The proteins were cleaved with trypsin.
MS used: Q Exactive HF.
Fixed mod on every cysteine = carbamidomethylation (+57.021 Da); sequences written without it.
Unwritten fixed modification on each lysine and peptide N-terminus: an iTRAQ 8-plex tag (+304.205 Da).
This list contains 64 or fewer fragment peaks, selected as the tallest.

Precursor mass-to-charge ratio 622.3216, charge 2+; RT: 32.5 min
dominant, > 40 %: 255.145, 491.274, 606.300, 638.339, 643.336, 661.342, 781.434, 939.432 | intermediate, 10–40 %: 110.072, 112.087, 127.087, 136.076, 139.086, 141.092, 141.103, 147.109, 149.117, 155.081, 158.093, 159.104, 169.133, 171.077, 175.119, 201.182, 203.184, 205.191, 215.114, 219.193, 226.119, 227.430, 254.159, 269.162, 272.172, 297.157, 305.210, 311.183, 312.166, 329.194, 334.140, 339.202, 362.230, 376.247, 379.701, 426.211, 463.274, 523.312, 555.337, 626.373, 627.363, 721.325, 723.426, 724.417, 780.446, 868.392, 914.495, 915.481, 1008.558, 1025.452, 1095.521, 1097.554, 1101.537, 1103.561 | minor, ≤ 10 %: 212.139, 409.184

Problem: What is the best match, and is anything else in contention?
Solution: AFDYNGPR [near certain, 99%]

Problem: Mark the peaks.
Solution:
y5 606.300
b3 638.339
y2-NH3 255.145
imm Y 136.076
y3-NH3 312.166
b1 376.247
y1 175.119
y7 868.392
whole tag 305.210
y1-NH3 158.093
y2 272.172
y4-NH3 426.211
y3-H2O 311.183
y3 329.194
y6 721.325
imm R-NH3 112.087
y2-H2O 254.159
b2 523.312

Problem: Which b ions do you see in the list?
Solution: b1, b2 and b3.

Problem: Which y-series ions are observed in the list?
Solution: y1, y2, y3, y5, y6 and y7.

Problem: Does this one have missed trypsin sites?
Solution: The peptide contains none.

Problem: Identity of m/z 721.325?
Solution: The ion y6 gives the peak at m/z 721.325; it corresponds to the last 6 residues (DYNGPR), charge 1+.